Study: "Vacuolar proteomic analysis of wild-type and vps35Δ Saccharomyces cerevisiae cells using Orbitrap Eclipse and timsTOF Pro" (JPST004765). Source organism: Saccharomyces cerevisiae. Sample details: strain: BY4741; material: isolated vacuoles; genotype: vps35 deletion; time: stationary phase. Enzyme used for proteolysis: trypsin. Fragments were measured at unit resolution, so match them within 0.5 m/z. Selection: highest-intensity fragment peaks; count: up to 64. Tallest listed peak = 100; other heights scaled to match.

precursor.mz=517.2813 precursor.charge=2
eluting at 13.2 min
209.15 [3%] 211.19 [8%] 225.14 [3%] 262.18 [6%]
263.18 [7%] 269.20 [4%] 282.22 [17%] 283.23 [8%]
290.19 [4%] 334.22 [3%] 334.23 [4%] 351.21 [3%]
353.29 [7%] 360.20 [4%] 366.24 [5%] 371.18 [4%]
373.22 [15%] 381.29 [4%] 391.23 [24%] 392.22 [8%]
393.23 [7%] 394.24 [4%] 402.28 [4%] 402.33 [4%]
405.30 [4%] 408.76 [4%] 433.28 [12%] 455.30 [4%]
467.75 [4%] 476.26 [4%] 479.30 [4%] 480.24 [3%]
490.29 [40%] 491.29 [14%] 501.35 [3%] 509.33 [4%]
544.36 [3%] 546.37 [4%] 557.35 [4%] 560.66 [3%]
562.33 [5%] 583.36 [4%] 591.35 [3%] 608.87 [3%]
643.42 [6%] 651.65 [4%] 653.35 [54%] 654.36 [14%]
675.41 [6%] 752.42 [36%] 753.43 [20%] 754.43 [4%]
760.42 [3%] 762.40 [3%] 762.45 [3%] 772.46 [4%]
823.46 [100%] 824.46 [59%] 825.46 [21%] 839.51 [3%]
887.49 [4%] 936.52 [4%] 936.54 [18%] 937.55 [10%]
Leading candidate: PIAVYVEDK (firm, 99%)
Chemical formula: C48H76N10O15 | Calculated monoisotopic mass: 1032.5492 Da | From protein: Dihydrolipoyllysine-residue acetyltransferase component of pyruvate dehydrogenase complex, mitochondrial (LAT1, P12695) | Species: Saccharomyces cerevisiae | Neutral mass: 1032.548 Da | Residues the ladder does not order: none
What each peak is:
mz,ion
211.19,b2
262.18,y2
282.22,b3
353.29,a4
373.22,y3-H2O
381.29,b4
391.23,y3
392.22,y3+i
490.29,y4
491.29,y4+i
544.36,b5
643.42,b6
653.35,y5
654.36,y5+i
752.42,y6
753.43,y6+i
772.46,b7
823.46,y7
824.46,y7+i
887.49,b8
936.54,y8
937.55,y8+i